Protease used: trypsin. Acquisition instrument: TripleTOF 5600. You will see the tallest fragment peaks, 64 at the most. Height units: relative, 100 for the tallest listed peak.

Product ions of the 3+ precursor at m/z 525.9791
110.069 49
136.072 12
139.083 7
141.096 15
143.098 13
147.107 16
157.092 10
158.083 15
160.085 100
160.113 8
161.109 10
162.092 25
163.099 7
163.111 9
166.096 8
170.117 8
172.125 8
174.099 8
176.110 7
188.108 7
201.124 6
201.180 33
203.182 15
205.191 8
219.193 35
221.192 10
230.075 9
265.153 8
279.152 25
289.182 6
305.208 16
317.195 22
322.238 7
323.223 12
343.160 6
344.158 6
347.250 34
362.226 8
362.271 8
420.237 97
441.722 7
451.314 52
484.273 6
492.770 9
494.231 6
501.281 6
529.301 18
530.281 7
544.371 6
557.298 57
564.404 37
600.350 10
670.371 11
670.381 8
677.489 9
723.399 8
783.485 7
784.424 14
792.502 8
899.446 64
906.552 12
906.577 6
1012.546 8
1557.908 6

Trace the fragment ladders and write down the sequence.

Given a precursor m/z of 525.9791 and a charge of 3+, the neutral mass equals 1574.915 Da.

y ladder (C-terminus first), start = water + proton (19.018):
y1 451.314: +432.296 = K(+304.21)
y2 564.404: +113.090 = L/I
y3 677.489: +113.085 = L/I
y4 792.502: +115.013 = D
y5 906.552: +114.050 = N
What remains between the final y ion and the whole peptide (MH+)? 669.37 = a gap, not read here

From the N-terminus, the b series, with one proton (1.007) as its origin:
b1 420.237: +419.230 = D with the terminal +304.21
b2 557.298: +137.061 = H
b3 670.381: +113.083 = L/I
b4 784.424: +114.043 = N
b5 899.446: +115.022 = D
b6 1012.546: +113.100 = L/I
From the final b ion to the whole peptide (MH+ minus water): 545.37 = tentatively K(+304.21) + L/I, order unknown

The spectrum matches [+304.2054]-DHINDIIK[+304.2054], whose calculated mass is 1574.924 Da. Note that the steps do not separate L from I.

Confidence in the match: 99%
Assignments: 451.314 -> y_1+, 564.404 -> y_2+, 677.489 -> y_3+, 792.502 -> y_4+, 906.552 -> y_5+, 420.237 -> b_1+, 557.298 -> b_2+, 279.152 -> b_2++, 670.381 -> b_3+, 784.424 -> b_4+, 899.446 -> b_5+, 1012.546 -> b_6+, 441.722 -> b_5-NH3++, 529.301 -> a_2+, 230.075 -> internal ND, 343.160 -> internal IND, 110.069 -> imm. H